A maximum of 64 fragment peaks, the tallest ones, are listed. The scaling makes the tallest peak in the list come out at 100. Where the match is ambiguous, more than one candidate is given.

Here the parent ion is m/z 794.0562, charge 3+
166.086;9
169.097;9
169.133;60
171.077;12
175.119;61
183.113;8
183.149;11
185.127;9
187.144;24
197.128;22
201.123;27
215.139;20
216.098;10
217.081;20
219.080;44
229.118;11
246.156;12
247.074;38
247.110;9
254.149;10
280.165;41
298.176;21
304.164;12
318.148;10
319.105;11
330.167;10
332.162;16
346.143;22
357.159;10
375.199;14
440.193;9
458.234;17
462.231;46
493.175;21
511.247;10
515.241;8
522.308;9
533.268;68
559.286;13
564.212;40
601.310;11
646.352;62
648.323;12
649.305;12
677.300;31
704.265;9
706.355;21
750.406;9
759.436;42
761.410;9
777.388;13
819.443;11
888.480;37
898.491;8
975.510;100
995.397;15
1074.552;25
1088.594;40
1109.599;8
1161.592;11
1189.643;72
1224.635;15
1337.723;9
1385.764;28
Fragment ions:
  175.12 y1+ +R
  304.16 y2+ +E
  375.20 y3+ +A
  462.23 y4+ +S
  533.27 y5+ +A
  646.35 y6+ +L
  759.44 y7+ +I
  888.48 y8+ +E
  975.51 y9+ +S
  1088.59 y10+ +I
  1189.64 y11+ +T
  1385.76 y13+ +PV
  247.07 b2+ +DM
  346.14 b3+ +V
  493.18 b4+ +M(ox)
  564.21 b5+ +A
  677.30 b6+ +I
  995.40 b9+ +SAC(cam)
  219.08 a2+
  318.15 a3+
  649.31 a6+
  169.13 int PV-CO
  183.11 int IS-H2O
  185.13 int AI
  187.14 int TI-CO
  197.13 int PV
  201.12 int IS
  215.14 int TI
  217.08 int SE
  247.11 int VM(ox)
  280.17 int PVT-H2O
  298.18 int PVT
  319.11 int SAC(cam)
  330.17 int ISE
  332.16 int M(ox)AI
  357.16 int C(cam)PV
Best hit: DMVM(ox)AISAC(cam)PVTISEILASAER
Estimated confidence: 0.99
Could also be: none in contention
Modified residues: oxidation on M4 and carbamidomethylation on C9
Formula: C99H170N26O35S3
Share of listed intensity explained: 78%
Cleavages seen: 17 of 21
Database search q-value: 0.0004
Protein match: RNA polymerase sigma factor RpoD (rpoD1, Q1LK43)
Location: 364-385
Taxon: Cupriavidus metallidurans
Observed mass: 2379.147 Da

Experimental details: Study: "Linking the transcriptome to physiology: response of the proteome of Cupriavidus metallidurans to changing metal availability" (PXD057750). The sample material stems from Cupriavidus metallidurans CH34. Conditions of this sample: medium: Tris-buffered mineral salt medium with sodium gluconate. Peptides were produced with trypsin as the protease. Instrument: Orbitrap Exploris 480; fragmentation: HCD.